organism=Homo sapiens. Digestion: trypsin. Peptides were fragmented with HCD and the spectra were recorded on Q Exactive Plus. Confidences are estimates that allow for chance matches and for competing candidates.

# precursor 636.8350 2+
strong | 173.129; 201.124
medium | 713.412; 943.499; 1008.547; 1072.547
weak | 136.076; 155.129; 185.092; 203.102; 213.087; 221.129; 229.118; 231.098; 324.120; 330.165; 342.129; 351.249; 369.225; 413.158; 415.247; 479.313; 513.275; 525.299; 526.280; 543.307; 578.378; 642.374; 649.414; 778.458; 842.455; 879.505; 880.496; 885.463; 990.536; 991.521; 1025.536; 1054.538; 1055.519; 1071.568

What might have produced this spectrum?
#1 TVETEAVQM(ox)LK(+8) (confidence 99%)

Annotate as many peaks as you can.
155.129 = y1 | 415.247 = y3 | 543.307 = y4 | 642.374 = y5 | 713.412 = y6 | 842.455 = y7 | 943.499 = y8 | 1072.547 = y9 | 201.124 = b2 | 330.165 = b3 | 351.249 = y3-CH4SO | 525.299 = y4-H2O | 526.280 = y4-NH3 | 578.378 = y5-CH4SO | 649.414 = y6-CH4SO | 778.458 = y7-CH4SO | 879.505 = y8-CH4SO | 1008.547 = y9-CH4SO | 1054.538 = y9-H2O | 1055.519 = y9-NH3 | 173.129 = a2 | 203.102 = internal ET-CO | 213.087 = internal ET-H2O | 229.118 = internal VE | 231.098 = internal ET

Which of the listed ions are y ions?
y1, y3, y4, y5, y6, y7, y8 and y9.